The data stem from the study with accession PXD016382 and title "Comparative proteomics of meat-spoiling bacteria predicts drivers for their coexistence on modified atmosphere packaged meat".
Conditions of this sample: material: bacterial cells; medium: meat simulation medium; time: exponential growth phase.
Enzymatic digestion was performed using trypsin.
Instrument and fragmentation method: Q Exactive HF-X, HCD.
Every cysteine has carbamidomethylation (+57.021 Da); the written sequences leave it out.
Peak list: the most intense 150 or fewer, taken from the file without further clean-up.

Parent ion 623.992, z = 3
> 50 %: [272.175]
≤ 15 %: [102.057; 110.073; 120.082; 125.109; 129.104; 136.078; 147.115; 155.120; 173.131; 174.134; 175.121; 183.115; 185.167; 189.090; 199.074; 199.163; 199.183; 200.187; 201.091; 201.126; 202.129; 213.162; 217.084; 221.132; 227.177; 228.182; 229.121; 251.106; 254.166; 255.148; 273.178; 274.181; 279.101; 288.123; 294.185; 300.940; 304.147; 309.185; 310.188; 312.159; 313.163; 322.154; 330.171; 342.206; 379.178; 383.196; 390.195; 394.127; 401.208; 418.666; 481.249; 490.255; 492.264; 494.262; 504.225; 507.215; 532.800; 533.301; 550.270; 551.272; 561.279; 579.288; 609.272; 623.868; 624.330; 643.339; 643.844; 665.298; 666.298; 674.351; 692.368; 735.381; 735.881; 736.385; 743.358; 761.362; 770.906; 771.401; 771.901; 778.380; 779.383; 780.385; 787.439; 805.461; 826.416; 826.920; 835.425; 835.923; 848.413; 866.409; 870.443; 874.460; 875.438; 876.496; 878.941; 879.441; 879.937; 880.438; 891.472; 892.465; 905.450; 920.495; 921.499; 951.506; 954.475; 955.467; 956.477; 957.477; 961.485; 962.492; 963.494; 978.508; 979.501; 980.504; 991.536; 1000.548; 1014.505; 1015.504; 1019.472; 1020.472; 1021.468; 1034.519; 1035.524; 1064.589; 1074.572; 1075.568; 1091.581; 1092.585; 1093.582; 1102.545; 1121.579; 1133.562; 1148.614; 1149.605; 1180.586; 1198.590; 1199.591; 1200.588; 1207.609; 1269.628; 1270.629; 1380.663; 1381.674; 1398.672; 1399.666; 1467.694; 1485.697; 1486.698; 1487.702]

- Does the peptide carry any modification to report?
  No, none to report.

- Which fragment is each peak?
  y1	175.12
y2	272.18
y4	550.27
y5	665.30
y6	778.38
y7	891.47
y8	978.51
y9	1091.58
y10	1148.61
y11^2	643.34
y13^2	735.38
y14^2	770.91
y15^2	835.43
y16^2	878.94
b2	201.13
b3	330.17
b4	401.21
b8^2	390.20
b9	892.47
b10	979.50
b10^2	490.26
b11	1092.59
y2-H2O	254.17
y2-NH3	255.15
y15-H2O^2	826.42
b2-H2O	183.12
b3-H2O	312.16
b4-H2O	383.20
b8-H2O	761.36
b9-H2O	874.46
b10-H2O	961.49
b10-H2O^2	481.25
b11-H2O	1074.57
a2	173.13
a10	951.51
a11	1064.59
internal-SE-CO	189.09
internal-SE-H2O	199.07
internal-II-CO	199.18
internal-EA	201.09
internal-SE	217.08
internal-II	227.18
internal-ID	229.12
internal-DY-CO	251.11
internal-DY	279.10
internal-SEA	288.12
internal-PSH-H2O	304.15
internal-PSH	322.15
internal-IID	342.21
internal-PSHG	379.18
internal-DYD	394.13
internal-PSHGL	492.26
internal-IDYD	507.22
imm. E	102.06
imm. H	110.07
imm. Y	136.08
a2 iso1	174.13
internal-II-CO iso1	200.19
b2 iso1	202.13
y2 iso1	273.18
y2 iso2	274.18
b3-H2O iso1	313.16
y4 iso1	551.27
y11^2 iso1	643.84
y5 iso1	666.30
y13^2 iso1	735.88
y13^2 iso2	736.39
y14^2 iso1	771.40
y14^2 iso2	771.90
y6 iso1	779.38
y6 iso2	780.39
y15-H2O^2 iso1	826.92
y15^2 iso1	835.92
y16^2 iso1	879.44
y16^2 iso2	879.94
y16^2 iso3	880.44
b10-H2O iso1	962.49
b10-H2O iso2	963.49
b10 iso1	980.50
b11-H2O iso1	1075.57
b11 iso1	1093.58

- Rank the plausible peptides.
  * LSEAPSHGLSIIDYDPR, probability 0.99